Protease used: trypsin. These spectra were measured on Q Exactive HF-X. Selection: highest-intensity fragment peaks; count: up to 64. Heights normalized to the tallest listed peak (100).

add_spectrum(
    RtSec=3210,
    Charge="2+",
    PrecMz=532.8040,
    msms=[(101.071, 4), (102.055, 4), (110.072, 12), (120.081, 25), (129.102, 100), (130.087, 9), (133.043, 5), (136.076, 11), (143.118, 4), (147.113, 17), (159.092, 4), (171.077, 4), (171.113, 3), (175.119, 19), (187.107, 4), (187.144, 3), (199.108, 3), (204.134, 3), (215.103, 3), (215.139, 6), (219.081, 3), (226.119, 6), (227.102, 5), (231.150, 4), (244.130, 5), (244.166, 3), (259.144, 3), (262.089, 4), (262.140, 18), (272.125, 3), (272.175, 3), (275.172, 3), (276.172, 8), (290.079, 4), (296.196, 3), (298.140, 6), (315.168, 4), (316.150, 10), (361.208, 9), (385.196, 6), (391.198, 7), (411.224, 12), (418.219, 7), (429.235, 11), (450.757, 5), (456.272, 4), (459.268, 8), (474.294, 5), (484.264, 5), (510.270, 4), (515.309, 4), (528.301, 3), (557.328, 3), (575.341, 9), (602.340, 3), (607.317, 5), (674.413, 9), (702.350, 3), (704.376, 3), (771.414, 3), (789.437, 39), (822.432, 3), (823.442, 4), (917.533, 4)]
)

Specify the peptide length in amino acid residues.
Length: 9 residues.

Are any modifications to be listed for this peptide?
Negative.

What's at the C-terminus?
That is lysine (K).

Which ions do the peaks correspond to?
y1 +K = 147.113, y2 +D = 262.140, y3 +V = 361.208, y4 +L = 474.294, y5 +T = 575.341, y6 +V = 674.413, y7 +D = 789.437, y8 +K = 917.533, y8(2+) = 459.268, b2 +FK = 276.172, b3 +D = 391.198, y1-H2O = 129.102, y1-NH3 = 130.087, y2-H2O = 244.130, y5-H2O = 557.328, y8-NH3(2+) = 450.757, b2-NH3 = 259.144, int. DVT-H2O = 298.140, int. DVT = 316.150, int. DVTL = 429.235, immonium F = 120.081

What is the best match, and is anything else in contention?
FKDVTLVDK, very high, 99%

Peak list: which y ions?
y1, y2, y3, y4, y5, y6, y7 and y8.